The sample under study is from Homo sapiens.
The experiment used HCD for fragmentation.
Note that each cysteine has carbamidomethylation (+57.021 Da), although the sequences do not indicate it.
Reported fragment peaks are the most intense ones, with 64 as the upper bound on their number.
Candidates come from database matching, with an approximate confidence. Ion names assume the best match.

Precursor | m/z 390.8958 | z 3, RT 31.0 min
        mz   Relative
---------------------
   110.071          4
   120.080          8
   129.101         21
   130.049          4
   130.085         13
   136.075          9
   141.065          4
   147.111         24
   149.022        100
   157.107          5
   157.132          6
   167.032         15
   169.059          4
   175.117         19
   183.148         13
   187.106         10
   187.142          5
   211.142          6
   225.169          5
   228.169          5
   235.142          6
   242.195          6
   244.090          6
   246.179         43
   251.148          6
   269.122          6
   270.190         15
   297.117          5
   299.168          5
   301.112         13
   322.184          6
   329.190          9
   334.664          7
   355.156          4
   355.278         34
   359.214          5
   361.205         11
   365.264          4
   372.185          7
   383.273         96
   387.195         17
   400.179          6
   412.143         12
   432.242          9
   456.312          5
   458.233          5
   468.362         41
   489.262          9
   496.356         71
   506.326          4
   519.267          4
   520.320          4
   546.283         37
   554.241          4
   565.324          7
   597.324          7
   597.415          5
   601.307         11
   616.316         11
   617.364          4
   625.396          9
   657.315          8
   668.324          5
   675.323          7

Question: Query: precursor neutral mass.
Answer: The neutral mass is 1169.666 Da, from (m/z − 1.00728) × 3.

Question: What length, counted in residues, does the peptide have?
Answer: Peptide length = 11 residues.

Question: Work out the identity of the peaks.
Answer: 383.273 [b3], 496.356 [b4], 246.179 [y2], 468.362 [a4], 546.283 [y6], 355.278 [a3], 147.111 [y1], 129.101 [y1-H2O], 270.190 [b2], 301.112 [internal-GGAD], 130.085 [y1-NH3], 361.205 [y3], 432.242 [y4], 489.262 [y5], 625.396 [b5], 657.315 [y7-H2O], 675.323 [y7], 242.195 [a2], 244.090 [internal-EGG], 228.169 [y2-H2O], 365.264 [b3-H2O]

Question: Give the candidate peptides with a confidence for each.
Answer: RLLLEGGADVK
Confidence: confident
Competing matches: none in contention

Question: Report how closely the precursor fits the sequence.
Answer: With a calculated m/z of 390.8996, the error comes to -9.6 ppm.

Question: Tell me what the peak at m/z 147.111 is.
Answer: m/z: 147.111 | Ion: y1 | Description: the last residue (K), charge 1+